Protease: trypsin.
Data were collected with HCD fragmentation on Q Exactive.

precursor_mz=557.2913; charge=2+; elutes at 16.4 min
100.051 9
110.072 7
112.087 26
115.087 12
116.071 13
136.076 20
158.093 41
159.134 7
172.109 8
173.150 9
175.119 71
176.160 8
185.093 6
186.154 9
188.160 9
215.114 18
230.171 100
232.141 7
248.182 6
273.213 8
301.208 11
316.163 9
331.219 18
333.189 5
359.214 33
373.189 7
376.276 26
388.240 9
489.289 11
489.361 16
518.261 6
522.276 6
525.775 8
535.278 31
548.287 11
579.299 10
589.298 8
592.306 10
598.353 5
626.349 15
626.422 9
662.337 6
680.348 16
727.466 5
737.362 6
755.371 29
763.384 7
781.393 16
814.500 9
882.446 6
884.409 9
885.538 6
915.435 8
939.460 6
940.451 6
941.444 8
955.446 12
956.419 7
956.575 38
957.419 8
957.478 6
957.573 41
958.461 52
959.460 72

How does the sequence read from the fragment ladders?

For precursor m/z 557.2913 and charge 2+: neutral mass 1112.568 Da.

y series, read from the C-terminus, starting from water plus a proton (19.018):
y1 175.119: +156.101 = R
y2 232.141: +57.022 = G
y3 333.189: +101.048 = T
y(n) 592.306: +259.117 = possibly C(+57.02) + V, or M + Q (order not shown)
y(n) 755.371: +163.065 = Y
Beyond the last y ion, up to the whole peptide (MH+): 358.20 = E with the terminal +229.16

Starting from a proton (1.007), the b series reads from the N-terminus:
b1 359.214: +358.207 = E with the terminal +229.16
b2 522.276: +163.062 = Y
b3 579.299: +57.023 = G
b4 680.348: +101.049 = T
b5 781.393: +101.045 = T
b6 882.446: +101.053 = T
b7 939.460: +57.014 = G
Step from the last b ion to MH+ less water: 156.10 = R

Sequence matched: (+229.16)-EYGTTTGR (theoretical mass 1112.566 Da).

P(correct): 0.99
What each peak is: 175.119 (y(1)), 232.141 (y(2)), 333.189 (y(3)), 592.306 (y(6)), 755.371 (y(7)), 359.214 (b(1)), 522.276 (b(2)), 579.299 (b(3)), 680.348 (b(4)), 781.393 (b(5)), 882.446 (b(6)), 939.460 (b(7)), 158.093 (y(1)-NH3), 215.114 (y(2)-NH3), 316.163 (y(3)-NH3), 518.261 (y(5)-NH3), 737.362 (y(7)-H2O), 662.337 (b(4)-H2O), 763.384 (b(5)-H2O), 331.219 (a(1)), 548.287 (parent-H2O^2), 112.087 (immonium R-NH3), 136.076 (immonium Y), 230.171 (intact tag)